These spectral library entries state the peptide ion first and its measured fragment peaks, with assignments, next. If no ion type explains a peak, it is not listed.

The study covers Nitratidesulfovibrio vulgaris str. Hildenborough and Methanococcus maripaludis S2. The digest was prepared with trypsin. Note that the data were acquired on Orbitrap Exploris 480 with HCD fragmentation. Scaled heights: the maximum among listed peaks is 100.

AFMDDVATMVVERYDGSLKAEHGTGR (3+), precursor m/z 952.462
104.053 29 immonium M
110.072 14 immonium H
120.081 69 immonium F
136.076 15 immonium Y
175.120 14 y1
191.119 100 a2
219.114 82 b2
362.103 29 internal-MDD
527.270 25 y5
556.796 20 y11(2+)
580.207 22 b5
656.309 9 y6
679.277 13 b6
727.352 22 y7
773.895 10 y14(2+)
774.399 14 y14(2+) 13C
855.450 12 y8
887.953 20 y16(2+)
888.451 34 y16(2+) 13C
937.492 20 y17(2+)
946.789 23 precursor-17(3+)
1003.014 21 y18(2+)
1053.536 49 y19(2+)
1054.030 98 y19(2+) 13C
1080.543 17 y20-17(2+)
1089.066 86 y20(2+)
1112.586 28 y11
1138.589 24 y21(2+)
1139.083 58 y21(2+) 13C
1196.098 20 y22(2+)
1245.102 9 y23-17(2+)
1245.612 16 y23-17(2+) 13C
1253.612 40 y23(2+)
1310.640 13 y24-17(2+)
1319.144 27 y24(2+)
Confidence: 0.99

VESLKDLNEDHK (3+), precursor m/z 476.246
102.055 18 immonium E
110.071 31 immonium H
129.102 96 y1-18
130.086 11 y1-17
147.113 24 y1
201.124 100 a2
229.119 43 b2
242.187 8 internal-LK
266.162 17 y2-18
284.172 53 y2
399.200 10 y3
444.247 11 internal-SLKD
490.745 15 y8-18(2+)
491.239 15 y8-17(2+)
499.749 33 y8(2+)
510.236 6 y4-18
557.329 7 b5
590.803 21 y10-18(2+)
591.298 25 y10-17(2+)
599.808 72 y10(2+)
642.284 19 y5
664.330 53 y11(2+)
755.369 18 y6
852.387 20 y7-18
870.397 58 y7
980.481 7 y8-18
998.491 33 y8
Confidence: 0.99

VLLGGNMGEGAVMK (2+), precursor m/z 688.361
104.053 3 immonium M
129.103 8 y1-18
130.086 3 y1-17
147.113 7 y1
171.114 5 internal-LG
185.166 71 a2
199.181 9 internal-LL-28
213.161 73 b2
227.177 4 internal-LL
228.136 3 internal-LGG
229.095 2 internal-GGN
278.155 12 y2
326.247 5 b3
342.179 4 internal-LGGN
360.137 2 internal-GGNM
377.223 9 y3
383.267 2 b4
448.262 3 y4
505.283 19 y5
537.308 3 b6-17
582.283 11 y12(2+)
634.326 7 y6
638.827 3 y13(2+)
691.347 44 y7
822.389 17 y8
936.430 9 y9
976.425 2 y10-17
993.451 24 y10
1032.464 3 y11-18
1033.450 5 y11-17
1050.475 100 y11
1145.542 4 y12-18
1146.526 6 y12-17
1163.559 66 y12
1276.641 3 y13
Confidence: 0.99